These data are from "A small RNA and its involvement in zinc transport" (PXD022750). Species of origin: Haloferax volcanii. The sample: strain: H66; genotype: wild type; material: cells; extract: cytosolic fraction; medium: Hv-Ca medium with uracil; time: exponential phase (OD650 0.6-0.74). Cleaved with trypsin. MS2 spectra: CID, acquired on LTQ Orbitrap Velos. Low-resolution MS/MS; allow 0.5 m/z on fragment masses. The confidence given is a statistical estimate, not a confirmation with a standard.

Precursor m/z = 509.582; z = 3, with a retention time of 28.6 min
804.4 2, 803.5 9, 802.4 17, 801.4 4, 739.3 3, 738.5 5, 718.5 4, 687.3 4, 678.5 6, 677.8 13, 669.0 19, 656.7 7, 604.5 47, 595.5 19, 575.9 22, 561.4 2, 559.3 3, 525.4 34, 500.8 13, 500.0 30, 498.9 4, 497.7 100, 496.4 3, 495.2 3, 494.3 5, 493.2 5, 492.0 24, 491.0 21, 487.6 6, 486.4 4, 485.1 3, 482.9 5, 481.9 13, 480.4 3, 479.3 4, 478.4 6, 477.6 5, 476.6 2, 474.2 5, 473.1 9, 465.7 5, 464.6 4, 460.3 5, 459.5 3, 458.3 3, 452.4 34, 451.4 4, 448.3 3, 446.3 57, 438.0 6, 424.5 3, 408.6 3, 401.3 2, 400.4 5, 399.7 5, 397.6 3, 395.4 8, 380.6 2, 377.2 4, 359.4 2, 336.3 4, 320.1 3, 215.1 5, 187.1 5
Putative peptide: GDFGTSYQSGRPVR - firm, 99%
Mods: none
Molecular formula: C65H99N21O22
Calculated monoisotopic mass: 1525.7274 Da
Bond coverage: 5 of 13
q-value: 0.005
Protein: ABC transporter permease (JK351_14500, A0A8T5D1R1)
Organism: Haloferax volcanii
Precursor neutral mass: 1525.724 Da
Ions assigned:
804.4 2 [none], 803.5 9 [none], 802.4 17 [none], 801.4 4 [none], 739.3 3 [none], 738.5 5 [none], 718.5 4 [none], 687.3 4 [none], 678.5 6 [none], 677.8 13 [y12^2], 669.0 19 [y12-H2O^2], 656.7 7 [none], 604.5 47 [y11^2], 595.5 19 [y11-H2O^2], 575.9 22 [y10^2], 561.4 2 [none], 559.3 3 [none], 525.4 34 [y9^2], 500.8 13 [none], 500.0 30 [none], 498.9 4 [none], 497.7 100 [none], 496.4 3 [none], 495.2 3 [none], 494.3 5 [none], 493.2 5 [none], 492.0 24 [b10-H2O^2], 491.0 21 [none], 487.6 6 [none], 486.4 4 [none], 485.1 3 [none], 482.9 5 [none], 481.9 13 [y8^2], 480.4 3 [none], 479.3 4 [none], 478.4 6 [none], 477.6 5 [none], 476.6 2 [none], 474.2 5 [none], 473.1 9 [y8-H2O^2 or y8-NH3^2], 465.7 5 [none], 464.6 4 [none], 460.3 5 [none], 459.5 3 [none], 458.3 3 [none], 452.4 34 [y12^3], 451.4 4 [none], 448.3 3 [none], 446.3 57 [none], 438.0 6 [none], 424.5 3 [none], 408.6 3 [none], 401.3 2 [none], 400.4 5 [none], 399.7 5 [none], 397.6 3 [none], 395.4 8 [none], 380.6 2 [none], 377.2 4 [b4], 359.4 2 [none], 336.3 4 [none], 320.1 3 [b3], 215.1 5 [none], 187.1 5 [none]